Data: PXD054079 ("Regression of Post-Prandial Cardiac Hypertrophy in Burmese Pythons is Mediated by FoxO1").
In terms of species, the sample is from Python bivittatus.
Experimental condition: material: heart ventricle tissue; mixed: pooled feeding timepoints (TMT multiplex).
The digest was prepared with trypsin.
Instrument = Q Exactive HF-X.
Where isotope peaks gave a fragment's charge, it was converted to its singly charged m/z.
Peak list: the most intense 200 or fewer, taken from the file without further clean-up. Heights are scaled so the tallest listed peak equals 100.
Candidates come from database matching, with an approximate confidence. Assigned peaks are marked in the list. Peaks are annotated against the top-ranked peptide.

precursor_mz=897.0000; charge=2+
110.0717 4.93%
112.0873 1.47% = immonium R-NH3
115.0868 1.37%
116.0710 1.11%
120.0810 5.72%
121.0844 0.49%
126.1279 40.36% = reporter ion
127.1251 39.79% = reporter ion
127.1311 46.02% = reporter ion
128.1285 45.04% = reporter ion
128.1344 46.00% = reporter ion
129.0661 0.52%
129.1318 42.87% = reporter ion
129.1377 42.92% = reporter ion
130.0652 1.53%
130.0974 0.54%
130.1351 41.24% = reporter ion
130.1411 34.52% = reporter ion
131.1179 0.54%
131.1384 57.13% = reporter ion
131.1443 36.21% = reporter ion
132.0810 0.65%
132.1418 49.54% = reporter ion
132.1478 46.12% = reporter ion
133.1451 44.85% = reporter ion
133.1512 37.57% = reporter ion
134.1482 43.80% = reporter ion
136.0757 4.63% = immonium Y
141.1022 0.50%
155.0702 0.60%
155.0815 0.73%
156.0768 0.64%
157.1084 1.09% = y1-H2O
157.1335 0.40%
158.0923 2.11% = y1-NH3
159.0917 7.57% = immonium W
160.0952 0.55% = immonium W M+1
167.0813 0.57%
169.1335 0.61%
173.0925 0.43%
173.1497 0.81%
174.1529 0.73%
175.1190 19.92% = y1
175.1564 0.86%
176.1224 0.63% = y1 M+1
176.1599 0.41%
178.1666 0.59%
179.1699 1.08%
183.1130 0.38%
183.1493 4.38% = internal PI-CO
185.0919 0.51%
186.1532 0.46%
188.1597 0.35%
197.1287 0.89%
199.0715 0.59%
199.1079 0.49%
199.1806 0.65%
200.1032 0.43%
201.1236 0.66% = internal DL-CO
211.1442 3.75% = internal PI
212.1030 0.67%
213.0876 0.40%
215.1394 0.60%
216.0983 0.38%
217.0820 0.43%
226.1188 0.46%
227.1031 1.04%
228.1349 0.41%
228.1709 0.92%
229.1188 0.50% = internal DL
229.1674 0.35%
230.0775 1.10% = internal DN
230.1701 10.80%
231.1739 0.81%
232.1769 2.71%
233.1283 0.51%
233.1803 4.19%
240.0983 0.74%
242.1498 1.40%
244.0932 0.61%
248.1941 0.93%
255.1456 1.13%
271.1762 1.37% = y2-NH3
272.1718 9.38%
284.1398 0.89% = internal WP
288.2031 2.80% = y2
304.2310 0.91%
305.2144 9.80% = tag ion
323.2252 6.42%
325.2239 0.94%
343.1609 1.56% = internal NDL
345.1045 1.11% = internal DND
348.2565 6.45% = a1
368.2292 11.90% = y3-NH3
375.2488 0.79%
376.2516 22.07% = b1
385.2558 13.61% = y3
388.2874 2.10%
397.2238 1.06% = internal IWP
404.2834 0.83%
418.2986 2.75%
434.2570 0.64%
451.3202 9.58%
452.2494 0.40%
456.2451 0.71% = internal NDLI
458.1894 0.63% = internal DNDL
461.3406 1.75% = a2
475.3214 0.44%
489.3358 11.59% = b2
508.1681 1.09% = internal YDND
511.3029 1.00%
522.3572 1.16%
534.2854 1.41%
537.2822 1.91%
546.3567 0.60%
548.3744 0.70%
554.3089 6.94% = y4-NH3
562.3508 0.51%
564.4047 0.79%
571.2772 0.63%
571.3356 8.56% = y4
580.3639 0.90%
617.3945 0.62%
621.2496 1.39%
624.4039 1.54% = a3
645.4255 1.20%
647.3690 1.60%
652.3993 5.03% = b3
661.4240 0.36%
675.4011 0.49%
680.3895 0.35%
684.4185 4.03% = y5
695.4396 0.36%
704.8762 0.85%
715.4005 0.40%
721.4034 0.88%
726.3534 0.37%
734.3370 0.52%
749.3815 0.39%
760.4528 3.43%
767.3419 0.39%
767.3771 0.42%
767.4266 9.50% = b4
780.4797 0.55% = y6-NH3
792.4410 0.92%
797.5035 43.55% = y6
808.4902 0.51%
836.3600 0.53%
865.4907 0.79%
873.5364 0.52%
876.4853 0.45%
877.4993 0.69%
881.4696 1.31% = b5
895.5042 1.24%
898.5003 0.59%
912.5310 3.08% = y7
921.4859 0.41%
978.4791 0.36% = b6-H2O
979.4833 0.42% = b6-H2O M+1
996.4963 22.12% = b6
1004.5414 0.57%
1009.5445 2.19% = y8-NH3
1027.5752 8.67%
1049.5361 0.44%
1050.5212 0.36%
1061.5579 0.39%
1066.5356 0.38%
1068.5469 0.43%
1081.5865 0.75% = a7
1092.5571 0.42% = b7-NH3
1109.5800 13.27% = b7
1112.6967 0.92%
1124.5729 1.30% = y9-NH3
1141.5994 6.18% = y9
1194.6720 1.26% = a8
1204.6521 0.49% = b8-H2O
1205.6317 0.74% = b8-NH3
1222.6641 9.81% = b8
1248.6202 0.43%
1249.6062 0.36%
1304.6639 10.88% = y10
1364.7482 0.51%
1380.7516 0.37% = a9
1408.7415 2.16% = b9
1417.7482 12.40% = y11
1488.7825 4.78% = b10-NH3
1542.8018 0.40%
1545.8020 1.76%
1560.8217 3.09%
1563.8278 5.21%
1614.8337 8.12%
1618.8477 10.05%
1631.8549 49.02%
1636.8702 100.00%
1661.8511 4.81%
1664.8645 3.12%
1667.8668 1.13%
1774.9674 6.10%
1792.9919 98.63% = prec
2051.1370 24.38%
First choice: (tmtpro)-ALYDNDLIWPIR - confident
Mods: a TMTpro tag on the N-terminus
Monoisotopic mass: 1791.9844 Da
Intensity explained: 76%
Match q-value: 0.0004
Source protein: dipeptidase E (LOC103058985, A0A9F2N640)
Protein positions: 98-109
Organism: Python bivittatus
Order taken from the database: none